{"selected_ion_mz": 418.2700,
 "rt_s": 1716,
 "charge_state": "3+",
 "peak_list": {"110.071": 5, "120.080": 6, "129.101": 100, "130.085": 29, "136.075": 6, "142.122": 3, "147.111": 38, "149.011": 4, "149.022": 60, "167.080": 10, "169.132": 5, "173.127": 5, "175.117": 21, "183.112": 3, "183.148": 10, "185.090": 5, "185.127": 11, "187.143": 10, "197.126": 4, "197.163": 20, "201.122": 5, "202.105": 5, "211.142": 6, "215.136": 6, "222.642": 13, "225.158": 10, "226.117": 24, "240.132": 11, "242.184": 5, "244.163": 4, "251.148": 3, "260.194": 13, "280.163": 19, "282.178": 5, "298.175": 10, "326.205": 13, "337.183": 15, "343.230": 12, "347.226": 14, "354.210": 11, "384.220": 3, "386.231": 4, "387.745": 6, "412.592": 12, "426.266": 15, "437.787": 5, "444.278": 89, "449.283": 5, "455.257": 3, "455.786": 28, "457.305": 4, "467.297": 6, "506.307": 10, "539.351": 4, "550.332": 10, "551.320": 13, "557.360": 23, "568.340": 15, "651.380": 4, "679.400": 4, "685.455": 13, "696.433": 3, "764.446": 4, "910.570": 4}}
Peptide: KITPQKLPSLK (0.99)
PTMs: none | Theoretical neutral mass: 1251.7915 Da | Matched intensity: 73% | Backbone bonds with an ion: 8 of 10 | From protein: AP-3 complex subunit mu-1 (AP3M1, Q9Y2T2) | Location: 345-355 | Taxon: Homo sapiens | Precursor neutral mass: 1251.788 Da | Stretches of unproven order: K1-I2, P4-Q5
Labelled peaks: 147.11 y1 | 260.19 y2 | 347.23 y3 | 444.28 y4 | 222.64 y4 2+ | 557.36 y5 | 685.46 y6 | 910.57 y8 | 455.79 y8 2+ | 506.31 y9 2+ | 242.18 b2 | 343.23 b3 | 568.34 b5 | 696.43 b6 | 129.10 y1-H2O | 130.09 y1-NH3 | 426.27 y4-H2O | 539.35 y5-H2O | 225.16 b2-NH3 | 326.21 b3-NH3 | 550.33 b5-H2O | 679.40 b6-NH3 | 412.59 precursor-NH3 3+ | 167.08 PS-H2O internal | 173.13 SL-CO internal | 183.11 SL-H2O internal | 183.15 LP-CO internal | 185.09 PS internal | 187.14 IT-CO internal | 197.13 IT-H2O internal | 201.12 SL internal | 211.14 LP internal | 215.14 IT internal | 226.12 PQ internal | 280.16 LPS-H2O internal | 298.18 LPS internal | 354.21 PQK internal | 455.26 TPQK internal | 467.30 PQKL internal | 651.38 PQKLPS internal

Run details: Taxonomy: Homo sapiens. Fragmented using HCD.